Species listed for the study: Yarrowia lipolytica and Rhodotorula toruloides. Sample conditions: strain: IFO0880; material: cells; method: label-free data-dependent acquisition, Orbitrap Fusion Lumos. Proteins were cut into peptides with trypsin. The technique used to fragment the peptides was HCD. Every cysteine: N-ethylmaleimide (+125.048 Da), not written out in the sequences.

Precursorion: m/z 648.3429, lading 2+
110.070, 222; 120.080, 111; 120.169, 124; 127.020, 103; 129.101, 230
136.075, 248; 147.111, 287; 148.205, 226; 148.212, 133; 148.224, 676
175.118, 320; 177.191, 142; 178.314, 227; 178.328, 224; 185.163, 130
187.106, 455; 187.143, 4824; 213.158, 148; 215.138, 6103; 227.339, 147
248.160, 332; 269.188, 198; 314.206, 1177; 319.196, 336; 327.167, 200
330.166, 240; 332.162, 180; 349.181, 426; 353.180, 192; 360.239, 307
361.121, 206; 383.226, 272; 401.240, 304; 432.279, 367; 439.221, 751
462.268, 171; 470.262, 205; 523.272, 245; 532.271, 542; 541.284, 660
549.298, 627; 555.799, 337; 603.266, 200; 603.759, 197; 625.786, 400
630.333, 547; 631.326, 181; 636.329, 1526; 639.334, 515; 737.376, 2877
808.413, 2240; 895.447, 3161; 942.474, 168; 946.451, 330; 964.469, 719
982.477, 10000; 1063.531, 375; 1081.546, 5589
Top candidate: TLVSSATSSLSSR, 0.99
Modified residues: none; Elemental formula: C52H94N16O22; Precursor mass error: -1.2 ppm; Explained intensity: 83%; Backbone bonds with an ion: 10 of 12; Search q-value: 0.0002; Source protein: Proteophosphoglycan ppg4 (FGENESH: predicted gene_15.29, A0A0K3CQC2); Residues: 127-139; Taxon: Rhodotorula toruloides; Precursor neutral mass: 1294.671 Da; Order not fixed by the main ion series: T1-L2
Ion assignments:
175.118  y1
349.181  y3
462.268  y4
549.298  y5
636.329  y6
737.376  y7
808.413  y8
895.447  y9
982.477  y10
1081.546  y11
215.138  b2
314.206  b3
401.240  b4
532.271  y5-17
439.221  y9-18^2
964.469  y10-18
1063.531  y11-18
383.226  b4-18
470.262  b5-18
187.143  a2
639.334  parent-18^2
185.163  internal LV-28
187.106  internal VS
213.158  internal LV